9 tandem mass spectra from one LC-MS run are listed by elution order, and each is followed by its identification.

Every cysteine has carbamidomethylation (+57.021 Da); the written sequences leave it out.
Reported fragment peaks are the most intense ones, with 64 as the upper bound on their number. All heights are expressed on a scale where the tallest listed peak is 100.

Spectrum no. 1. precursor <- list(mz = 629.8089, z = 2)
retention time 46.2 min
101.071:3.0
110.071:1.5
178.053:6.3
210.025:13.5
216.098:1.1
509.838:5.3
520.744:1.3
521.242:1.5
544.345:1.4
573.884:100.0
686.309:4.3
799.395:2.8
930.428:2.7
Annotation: y6 = 686.31, y7 = 799.40, y8 = 930.43, y9-H2O^2+ = 520.74, y9-NH3^2+ = 521.24, imm. Q = 101.07, imm. H = 110.07
Call: ISQMISEEHGK (0.90)

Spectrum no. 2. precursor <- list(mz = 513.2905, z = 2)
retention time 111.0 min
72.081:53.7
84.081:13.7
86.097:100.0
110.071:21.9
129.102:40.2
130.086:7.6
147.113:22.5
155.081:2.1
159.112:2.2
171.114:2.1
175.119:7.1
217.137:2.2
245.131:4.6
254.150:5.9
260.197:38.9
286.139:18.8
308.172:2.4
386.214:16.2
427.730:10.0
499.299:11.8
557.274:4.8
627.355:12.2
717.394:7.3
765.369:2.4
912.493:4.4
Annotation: y1 = 175.12, y3 = 386.21, y4 = 499.30, y5 = 627.36, y8 = 912.49, b2 = 171.11, b3 = 286.14, imm. L/I = 86.10
Call: LGDLQLPNR (0.99)

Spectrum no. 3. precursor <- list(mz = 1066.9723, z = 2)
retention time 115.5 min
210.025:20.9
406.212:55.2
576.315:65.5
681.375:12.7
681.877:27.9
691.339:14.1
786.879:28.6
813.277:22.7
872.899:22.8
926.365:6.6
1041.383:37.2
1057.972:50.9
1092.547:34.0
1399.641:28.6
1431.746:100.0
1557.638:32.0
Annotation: y4 = 406.21, y6 = 576.32, y7 = 691.34, y10 = 1092.55, y14^2+ = 786.88, y16^2+ = 872.90, b7 = 813.28, b8 = 926.37, b9 = 1041.38, b13 = 1557.64, parent-H2O^2+ = 1057.97
Call: LCDGDHDIDCKIDGIGAMK (0.90)

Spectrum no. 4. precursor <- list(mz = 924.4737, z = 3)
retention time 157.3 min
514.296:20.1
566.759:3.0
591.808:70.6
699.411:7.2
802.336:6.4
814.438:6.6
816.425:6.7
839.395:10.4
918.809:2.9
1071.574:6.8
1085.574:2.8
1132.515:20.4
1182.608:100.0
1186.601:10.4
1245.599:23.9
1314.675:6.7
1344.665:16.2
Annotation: y5 = 514.30, y7 = 699.41, y8 = 814.44, y11 = 1071.57, y12 = 1186.60, b10 = 1132.52, b10^2+ = 566.76, b11 = 1245.60, b12 = 1344.67
Call: [Gln->pyro-Glu]-QVETDGKEYVIVLQDGTVDGKPVKGN (0.90)

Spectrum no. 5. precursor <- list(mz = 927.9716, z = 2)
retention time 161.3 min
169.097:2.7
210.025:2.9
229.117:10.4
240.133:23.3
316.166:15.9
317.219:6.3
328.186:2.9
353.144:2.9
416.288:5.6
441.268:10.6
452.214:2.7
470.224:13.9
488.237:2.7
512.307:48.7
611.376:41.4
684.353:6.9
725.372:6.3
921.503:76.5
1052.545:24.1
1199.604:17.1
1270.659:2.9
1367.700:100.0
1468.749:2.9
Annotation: y7 = 725.37, y9 = 921.50, y10 = 1052.55, y11 = 1199.60, y12 = 1270.66, y13 = 1367.70, y13^2+ = 684.35, y14 = 1468.75, b5 = 488.24, b3-H2O = 240.13, b5-H2O = 470.22, internal-PA = 169.10, internal-VE = 229.12, internal-PAF = 316.17
Call: GTVETPAFMPVGTYGTVK (0.90)

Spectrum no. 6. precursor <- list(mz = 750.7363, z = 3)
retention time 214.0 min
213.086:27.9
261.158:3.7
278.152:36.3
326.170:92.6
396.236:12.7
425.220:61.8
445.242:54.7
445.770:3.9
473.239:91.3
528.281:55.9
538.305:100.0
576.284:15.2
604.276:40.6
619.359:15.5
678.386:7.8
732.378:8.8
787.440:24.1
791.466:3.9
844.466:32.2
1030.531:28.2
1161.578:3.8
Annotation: y5 = 619.36, y7 = 787.44, y8 = 844.47, y10 = 1030.53, y11 = 1161.58, b7 = 678.39, b8 = 791.47, b3-H2O = 278.15, internal-APLY = 445.24
Call: PTPPVSVLVAQMGEGPAPLYAR (0.90)

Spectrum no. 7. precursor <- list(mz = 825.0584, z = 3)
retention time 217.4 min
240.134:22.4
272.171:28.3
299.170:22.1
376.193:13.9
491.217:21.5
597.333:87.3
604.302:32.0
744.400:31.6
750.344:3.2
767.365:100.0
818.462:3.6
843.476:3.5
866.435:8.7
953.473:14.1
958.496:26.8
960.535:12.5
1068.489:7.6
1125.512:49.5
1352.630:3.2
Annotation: y3 = 376.19, y4 = 491.22, y5 = 604.30, y6 = 767.37, y7 = 866.44, y8 = 953.47, y9 = 1068.49, y10 = 1125.51, y12 = 1352.63, y6-NH3 = 750.34
Call: VNGNTPFDYINLGDSVYLDNSR (0.90)

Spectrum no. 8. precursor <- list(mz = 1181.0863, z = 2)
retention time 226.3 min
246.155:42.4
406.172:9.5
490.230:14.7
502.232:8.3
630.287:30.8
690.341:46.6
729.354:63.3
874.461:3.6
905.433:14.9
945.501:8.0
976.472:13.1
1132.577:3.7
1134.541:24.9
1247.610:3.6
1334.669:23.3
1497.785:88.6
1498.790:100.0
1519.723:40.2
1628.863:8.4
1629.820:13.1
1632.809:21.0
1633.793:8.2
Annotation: y2 = 246.16, y4 = 490.23, y6 = 690.34, y8 = 905.43, y9 = 976.47, y11 = 1134.54, y12 = 1247.61, y13 = 1334.67, y15 = 1519.72, y16 = 1632.81, b5 = 502.23, b6 = 630.29, b7 = 729.35, internal-YGGQ = 406.17
Call: [Gln->pyro-Glu]-QLYGGQVLGQSLSAASQTVEDAR (0.99)

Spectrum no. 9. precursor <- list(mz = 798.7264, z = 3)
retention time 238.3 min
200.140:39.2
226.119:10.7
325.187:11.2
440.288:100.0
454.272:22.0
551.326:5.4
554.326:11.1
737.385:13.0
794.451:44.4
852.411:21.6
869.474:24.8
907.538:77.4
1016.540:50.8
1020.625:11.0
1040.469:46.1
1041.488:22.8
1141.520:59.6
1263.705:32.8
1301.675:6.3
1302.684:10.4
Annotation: y4 = 551.33, y6 = 737.39, y7 = 852.41, y9 = 1040.47, y10 = 1141.52, b3 = 325.19, b7 = 794.45, a2 = 200.14, internal-PQ = 226.12
Call: NLPQVLECSLVTGMDADYQLK (0.90)

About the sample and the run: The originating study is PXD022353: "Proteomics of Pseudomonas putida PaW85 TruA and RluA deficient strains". The analysed material came from Pseudomonas putida KT2440. Recorded for this sample: strain: PaW85 (KT2440 isogenic); material: whole cells; genotype: rluA deletion; medium: M9 glucose + casamino acids; time: mid-log phase. Digestion protease: trypsin. Spectrometer: LTQ Orbitrap XL.